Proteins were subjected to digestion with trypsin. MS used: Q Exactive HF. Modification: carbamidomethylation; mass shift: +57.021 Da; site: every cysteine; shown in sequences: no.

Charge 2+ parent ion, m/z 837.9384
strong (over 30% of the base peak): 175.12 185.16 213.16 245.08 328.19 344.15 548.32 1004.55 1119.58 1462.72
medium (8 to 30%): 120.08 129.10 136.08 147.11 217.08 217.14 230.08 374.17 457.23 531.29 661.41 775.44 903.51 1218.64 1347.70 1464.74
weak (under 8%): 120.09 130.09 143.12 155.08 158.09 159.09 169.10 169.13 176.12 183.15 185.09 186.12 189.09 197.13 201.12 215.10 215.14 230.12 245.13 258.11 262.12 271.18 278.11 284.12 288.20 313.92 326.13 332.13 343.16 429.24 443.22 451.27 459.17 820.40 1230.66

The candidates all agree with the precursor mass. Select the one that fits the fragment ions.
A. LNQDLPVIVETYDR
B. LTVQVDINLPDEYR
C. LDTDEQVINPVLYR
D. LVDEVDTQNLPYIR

Answer: D, LVDEVDTQNLPYIR. Looking at matched b and y ions, we get 1 for A, 2 for B, 3 for C and 15 for D.

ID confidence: very strong
Marked peaks: imm(Y) 136.08, y_1-NH3 158.09, y_1 175.12, a_2 185.16, internal DT-CO 189.09, b_2 213.16, internal VD 215.10, internal DT 217.08, internal TQ 230.12, internal DE 245.08, y_2-NH3 271.18, y_2 288.20, internal VDE-H2O 326.13, b_3 328.19, internal VDE 344.15, a_4 429.24, internal VDEV 443.22, y_3 451.27, b_4 457.23, internal DEVD 459.17, y_4-NH3 531.29, y_4 548.32, y_5 661.41, y_6 775.44, y_7 903.51, y_8 1004.55, y_9 1119.58, y_10 1218.64, y_11 1347.70, y_12 1462.72